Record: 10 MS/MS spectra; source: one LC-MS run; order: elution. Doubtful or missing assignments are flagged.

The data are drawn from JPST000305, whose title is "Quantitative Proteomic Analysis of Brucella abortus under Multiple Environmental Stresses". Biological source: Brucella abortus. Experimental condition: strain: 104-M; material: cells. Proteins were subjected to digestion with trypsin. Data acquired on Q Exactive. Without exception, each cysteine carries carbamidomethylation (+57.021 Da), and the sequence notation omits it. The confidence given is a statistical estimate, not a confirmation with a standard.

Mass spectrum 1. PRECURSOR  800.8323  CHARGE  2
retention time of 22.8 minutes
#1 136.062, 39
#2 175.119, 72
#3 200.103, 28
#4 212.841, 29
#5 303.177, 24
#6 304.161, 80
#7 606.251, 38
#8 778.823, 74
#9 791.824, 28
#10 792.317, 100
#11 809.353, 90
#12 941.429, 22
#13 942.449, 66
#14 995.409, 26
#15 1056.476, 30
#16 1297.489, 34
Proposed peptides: {"AQATPDADTSGMEER with a sodium ion in place of a proton (+21.982 Da); the site is not settled": "low"}
Labelled peaks:
175.119 → y1
200.103 → b2
304.161 → y2
606.251 → b6
791.824 → prec-H2O²⁺
792.317 → b8
809.353 → y7
995.409 → y9
1297.489 → b13

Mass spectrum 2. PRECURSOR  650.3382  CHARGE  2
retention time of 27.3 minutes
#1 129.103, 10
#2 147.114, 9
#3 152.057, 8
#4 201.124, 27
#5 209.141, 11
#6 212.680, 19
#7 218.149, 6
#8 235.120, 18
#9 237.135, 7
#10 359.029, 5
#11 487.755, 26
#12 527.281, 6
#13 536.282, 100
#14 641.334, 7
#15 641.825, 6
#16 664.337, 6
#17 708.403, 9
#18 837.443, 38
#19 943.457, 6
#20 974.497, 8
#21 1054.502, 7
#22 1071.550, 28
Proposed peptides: {"EVPHEANLAVAK + a sodium ion in place of a proton (+21.982 Da) (site open)": "low"}
Labelled peaks:
129.103 → y1-H2O
147.114 → y1
201.124 → a2
218.149 → y2
235.120 → internal-PH
487.755 → y9²⁺
527.281 → y10-H2O²⁺
536.282 → y10²⁺
641.334 → prec-H2O²⁺
641.825 → prec-NH3²⁺
837.443 → y8
974.497 → y9
1071.550 → y10

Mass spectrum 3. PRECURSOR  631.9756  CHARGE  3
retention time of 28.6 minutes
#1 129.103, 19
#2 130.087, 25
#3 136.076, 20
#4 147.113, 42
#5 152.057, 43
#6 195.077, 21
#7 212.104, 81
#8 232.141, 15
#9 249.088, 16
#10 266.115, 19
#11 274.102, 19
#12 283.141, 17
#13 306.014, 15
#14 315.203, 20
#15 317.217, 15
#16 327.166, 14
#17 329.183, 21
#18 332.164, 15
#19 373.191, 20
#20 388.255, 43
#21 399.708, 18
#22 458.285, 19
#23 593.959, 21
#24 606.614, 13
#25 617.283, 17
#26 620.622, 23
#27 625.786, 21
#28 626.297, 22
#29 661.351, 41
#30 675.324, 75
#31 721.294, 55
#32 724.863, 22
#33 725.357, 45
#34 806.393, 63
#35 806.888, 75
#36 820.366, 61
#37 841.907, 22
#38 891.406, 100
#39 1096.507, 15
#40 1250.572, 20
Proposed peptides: none found

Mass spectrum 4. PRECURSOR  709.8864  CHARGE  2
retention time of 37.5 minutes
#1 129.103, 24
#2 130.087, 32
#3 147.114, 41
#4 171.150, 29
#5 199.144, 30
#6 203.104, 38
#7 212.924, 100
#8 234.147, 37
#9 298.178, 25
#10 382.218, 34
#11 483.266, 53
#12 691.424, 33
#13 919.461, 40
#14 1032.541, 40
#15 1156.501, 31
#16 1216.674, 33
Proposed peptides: {"TTLALHTIAEAQK with a sodium ion in place of a proton (+21.982 Da); the site is not settled": "low"}
Labelled peaks:
129.103 → y1-H2O
130.087 → y1-NH3
147.114 → y1
203.104 → b2
298.178 → b3-H2O
919.461 → y8
1032.541 → y9
1216.674 → y11

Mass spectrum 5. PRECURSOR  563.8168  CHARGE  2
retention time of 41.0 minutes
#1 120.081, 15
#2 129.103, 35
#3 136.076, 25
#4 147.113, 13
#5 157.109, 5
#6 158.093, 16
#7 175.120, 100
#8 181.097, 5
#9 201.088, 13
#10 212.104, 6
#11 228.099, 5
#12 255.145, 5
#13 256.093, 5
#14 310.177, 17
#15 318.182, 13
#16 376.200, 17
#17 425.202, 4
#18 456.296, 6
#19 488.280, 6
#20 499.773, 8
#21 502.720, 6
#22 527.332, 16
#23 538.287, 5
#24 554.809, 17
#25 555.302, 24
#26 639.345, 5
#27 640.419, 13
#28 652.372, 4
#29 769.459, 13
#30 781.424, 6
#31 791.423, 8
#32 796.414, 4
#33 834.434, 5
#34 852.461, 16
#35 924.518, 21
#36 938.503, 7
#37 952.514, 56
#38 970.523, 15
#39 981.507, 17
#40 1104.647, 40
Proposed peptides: no reliable match

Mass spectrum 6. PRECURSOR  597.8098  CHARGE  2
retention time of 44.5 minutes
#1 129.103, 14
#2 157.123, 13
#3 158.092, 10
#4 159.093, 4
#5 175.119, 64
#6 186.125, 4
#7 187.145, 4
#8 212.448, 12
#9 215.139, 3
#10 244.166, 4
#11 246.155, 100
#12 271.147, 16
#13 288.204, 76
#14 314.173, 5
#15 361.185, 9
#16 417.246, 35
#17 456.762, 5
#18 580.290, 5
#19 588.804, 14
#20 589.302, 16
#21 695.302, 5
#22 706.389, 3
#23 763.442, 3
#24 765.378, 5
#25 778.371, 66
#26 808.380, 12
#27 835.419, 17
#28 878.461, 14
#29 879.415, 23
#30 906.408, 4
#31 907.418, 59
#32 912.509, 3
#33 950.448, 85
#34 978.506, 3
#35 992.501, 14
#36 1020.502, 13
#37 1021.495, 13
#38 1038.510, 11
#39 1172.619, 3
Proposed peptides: none found

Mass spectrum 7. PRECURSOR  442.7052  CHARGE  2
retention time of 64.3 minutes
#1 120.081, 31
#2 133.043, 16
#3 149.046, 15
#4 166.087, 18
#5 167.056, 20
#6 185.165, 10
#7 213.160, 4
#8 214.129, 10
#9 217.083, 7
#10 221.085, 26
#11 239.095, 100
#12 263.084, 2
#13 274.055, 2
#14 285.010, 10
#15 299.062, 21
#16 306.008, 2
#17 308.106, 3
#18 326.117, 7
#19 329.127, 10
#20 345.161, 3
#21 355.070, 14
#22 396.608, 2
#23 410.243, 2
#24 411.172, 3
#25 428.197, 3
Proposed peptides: {"VNMTLCF": "very low"}
Labelled peaks:
120.081 → immonium F
133.043 → immonium C(cam)
166.087 → y1
308.106 → y2-H2O
326.117 → y2
345.161 → b3
428.197 → b4-H2O

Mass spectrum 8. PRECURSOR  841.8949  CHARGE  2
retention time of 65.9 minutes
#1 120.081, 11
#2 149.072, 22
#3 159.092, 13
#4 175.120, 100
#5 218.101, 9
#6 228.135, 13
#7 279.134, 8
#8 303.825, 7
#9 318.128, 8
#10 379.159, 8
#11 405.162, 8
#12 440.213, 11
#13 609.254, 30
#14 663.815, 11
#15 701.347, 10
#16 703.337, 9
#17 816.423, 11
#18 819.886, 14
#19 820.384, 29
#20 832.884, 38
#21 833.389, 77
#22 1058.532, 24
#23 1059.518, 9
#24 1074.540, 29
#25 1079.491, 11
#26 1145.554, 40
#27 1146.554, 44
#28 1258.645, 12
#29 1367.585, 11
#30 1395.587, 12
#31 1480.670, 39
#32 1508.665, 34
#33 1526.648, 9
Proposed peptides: {"LNETEGASYFNFLR with a sodium ion in place of a proton (+21.982 Da) (unlocalised)": "very low"}
Labelled peaks:
120.081 → immonium F
175.120 → y1
228.135 → b2
379.159 → b3
609.254 → b5
832.884 → prec-H2O²⁺
833.389 → prec-NH3²⁺
1074.540 → y9
1367.585 → a12
1395.587 → b12
1480.670 → a13
1508.665 → b13

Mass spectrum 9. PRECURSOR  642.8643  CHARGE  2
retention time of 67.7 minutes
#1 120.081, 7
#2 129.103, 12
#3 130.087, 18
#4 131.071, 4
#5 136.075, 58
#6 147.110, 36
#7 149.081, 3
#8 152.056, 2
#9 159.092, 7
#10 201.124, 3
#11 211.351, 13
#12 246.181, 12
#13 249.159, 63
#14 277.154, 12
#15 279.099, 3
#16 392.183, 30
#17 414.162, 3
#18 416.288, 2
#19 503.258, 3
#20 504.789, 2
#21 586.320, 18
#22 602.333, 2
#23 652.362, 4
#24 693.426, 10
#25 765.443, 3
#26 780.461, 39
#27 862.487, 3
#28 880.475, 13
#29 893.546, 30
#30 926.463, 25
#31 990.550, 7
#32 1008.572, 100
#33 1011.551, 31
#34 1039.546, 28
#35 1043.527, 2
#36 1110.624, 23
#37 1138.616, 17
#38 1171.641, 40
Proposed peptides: no peptide assigned

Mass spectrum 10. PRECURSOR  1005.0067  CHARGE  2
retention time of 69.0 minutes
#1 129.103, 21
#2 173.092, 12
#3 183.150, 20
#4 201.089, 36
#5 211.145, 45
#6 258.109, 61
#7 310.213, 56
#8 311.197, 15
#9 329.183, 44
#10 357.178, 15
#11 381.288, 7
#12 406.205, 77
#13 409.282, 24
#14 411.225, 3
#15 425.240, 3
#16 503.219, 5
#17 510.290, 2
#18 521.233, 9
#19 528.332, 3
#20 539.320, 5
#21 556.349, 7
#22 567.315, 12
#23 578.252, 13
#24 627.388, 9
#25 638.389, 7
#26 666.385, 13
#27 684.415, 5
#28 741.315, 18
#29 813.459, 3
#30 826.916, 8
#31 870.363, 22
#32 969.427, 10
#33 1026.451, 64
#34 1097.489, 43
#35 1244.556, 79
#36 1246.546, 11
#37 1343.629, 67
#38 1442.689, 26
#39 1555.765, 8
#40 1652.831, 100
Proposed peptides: {"AEGVPLVVFAGVEYGN[+0.9840]GSSR": "very high"}
Modified residues: deamidation on N16 | Matched intensity: 93% | Residues the ladder does not order: A1-E2, G17-R20
Labelled peaks:
173.092 → a2
183.150 → internal-PL-CO
201.089 → b2
211.145 → internal-PL
258.109 → b3
310.213 → internal-VPL
329.183 → a4
357.178 → b4
406.205 → y4
409.282 → internal-VPLV
503.219 → y5-H2O
521.233 → y5
539.320 → a6
556.349 → internal-PLVVF
567.315 → b6
578.252 → y6
627.388 → internal-PLVVFA
638.389 → a7
666.385 → b7
741.315 → y7
826.916 → y16²⁺
870.363 → y8
969.427 → y9
1026.451 → y10
1097.489 → y11
1244.556 → y12
1343.629 → y13
1442.689 → y14
1555.765 → y15
1652.831 → y16